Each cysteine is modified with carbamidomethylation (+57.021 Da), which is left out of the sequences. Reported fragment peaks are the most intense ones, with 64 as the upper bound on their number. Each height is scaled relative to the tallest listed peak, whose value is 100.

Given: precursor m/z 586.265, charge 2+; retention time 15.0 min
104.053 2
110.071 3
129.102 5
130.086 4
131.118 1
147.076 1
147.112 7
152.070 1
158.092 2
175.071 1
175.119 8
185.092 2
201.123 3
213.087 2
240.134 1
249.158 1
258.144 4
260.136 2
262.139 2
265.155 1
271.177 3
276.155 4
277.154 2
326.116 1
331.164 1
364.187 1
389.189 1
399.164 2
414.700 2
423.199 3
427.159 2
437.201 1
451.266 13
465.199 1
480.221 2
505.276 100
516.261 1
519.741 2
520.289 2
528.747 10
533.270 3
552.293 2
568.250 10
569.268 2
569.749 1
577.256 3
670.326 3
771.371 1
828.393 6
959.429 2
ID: DPMGTHSAAER
Confidence: 0.90
Modifications: none | Theoretical neutral mass: 1170.5088 Da | Matched intensity: 22% | Bond coverage: 8 of 10 | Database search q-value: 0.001 | Neutral mass: 1170.515 Da | Order taken from the database: S7-A8, A9-E10
Peak annotations: 175.119 -> y(1), 533.270 -> y(5), 670.326 -> y(6), 771.371 -> y(7), 828.393 -> y(8), 414.700 -> y(8)++, 959.429 -> y(9), 480.221 -> y(9)++, 528.747 -> y(10)++, 213.087 -> b(2), 399.164 -> b(8)++, 158.092 -> y(1)-NH3, 519.741 -> y(10)-H2O++, 326.116 -> b(3)-H2O, 185.092 -> a(2), 577.256 -> prec-H2O++, 104.053 -> M immonium, 110.071 -> H immonium

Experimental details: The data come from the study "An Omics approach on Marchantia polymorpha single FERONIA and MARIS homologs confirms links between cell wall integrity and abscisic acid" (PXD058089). The origin of the sample is Marchantia polymorpha. Protease: trypsin. Note that the data were acquired on Q Exactive Plus with HCD fragmentation.